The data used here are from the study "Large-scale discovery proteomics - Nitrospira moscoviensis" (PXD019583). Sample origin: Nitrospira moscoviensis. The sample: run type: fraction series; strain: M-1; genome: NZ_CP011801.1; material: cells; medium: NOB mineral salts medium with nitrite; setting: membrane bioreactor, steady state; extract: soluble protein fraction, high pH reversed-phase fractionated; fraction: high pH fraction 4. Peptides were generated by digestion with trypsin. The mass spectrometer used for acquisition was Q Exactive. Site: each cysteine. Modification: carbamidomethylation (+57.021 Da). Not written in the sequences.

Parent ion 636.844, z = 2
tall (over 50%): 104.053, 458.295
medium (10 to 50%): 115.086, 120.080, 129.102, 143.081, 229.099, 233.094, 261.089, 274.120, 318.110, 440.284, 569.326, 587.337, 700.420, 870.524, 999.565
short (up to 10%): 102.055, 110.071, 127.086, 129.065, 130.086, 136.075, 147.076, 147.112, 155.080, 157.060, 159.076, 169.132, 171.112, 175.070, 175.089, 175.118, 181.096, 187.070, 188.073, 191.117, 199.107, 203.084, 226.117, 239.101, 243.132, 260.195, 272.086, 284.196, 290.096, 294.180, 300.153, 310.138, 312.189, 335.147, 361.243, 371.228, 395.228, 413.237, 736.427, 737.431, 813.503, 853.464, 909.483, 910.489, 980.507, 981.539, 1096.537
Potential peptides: {"AAMEGLLEPTLK": "very high, 99%"}
Elemental formula: C56H97N13O18S | Calculated mass: 1271.6795 Da | Intensity explained: 75% | Cleavages seen: 10 of 11 | Protein's organism: Nitrospira moscoviensis | Observed mass: 1271.673 Da | Stretches of unproven order: none
Annotated peaks:
* 104.053 = imm(M)
* 458.295 = y4
* 870.524 = y8
* 261.089 = internal ME
* 700.420 = y6
* 115.086 = a2
* 143.081 = b2
* 999.565 = y9
* 233.094 = internal ME-CO
* 440.284 = y4-H2O
* 318.110 = internal MEG
* 587.337 = y5
* 129.102 = y1-H2O
* 569.326 = y5-H2O
* 274.120 = b3
* 260.195 = y2
* 147.112 = y1
* 294.180 = internal PTL-H2O
* 181.096 = internal PT-H2O
* 175.089 = internal AM-CO
* 813.503 = y7
* 199.107 = internal PT
* 203.084 = internal AM
* 312.189 = internal PTL
* 187.070 = internal EG
* 102.055 = imm(E)
* 243.132 = internal LE
* 130.086 = y1-NH3
* 361.243 = y3
* 300.153 = internal EGL
* 159.076 = internal EG-CO
* 284.196 = internal GLL
* 413.237 = internal EGLL
* 171.112 = internal GL